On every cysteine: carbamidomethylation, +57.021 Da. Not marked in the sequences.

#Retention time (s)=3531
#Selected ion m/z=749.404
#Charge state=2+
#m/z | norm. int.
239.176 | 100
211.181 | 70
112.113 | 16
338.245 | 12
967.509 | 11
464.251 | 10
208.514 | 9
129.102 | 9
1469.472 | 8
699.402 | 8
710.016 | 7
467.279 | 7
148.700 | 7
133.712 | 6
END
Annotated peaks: 464.251 y4; 239.176 b2 +[+26.0157]-VL; 338.245 b3 +V; 467.279 b4 +E; 129.102 y1-H2O; 211.181 a2
Best match: [+26.0157]-VLVEPDAGAGVAVM[+15.9949]K
Match probability: 0.40
Observed mass: 1496.793 Da

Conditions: Organism of origin: Homo sapiens. Sample details: run type: fraction series; material: kidney cortex biopsy, pooled; fraction: gel slice 18. The digest was prepared with trypsin. MS instrument: Q Exactive HF.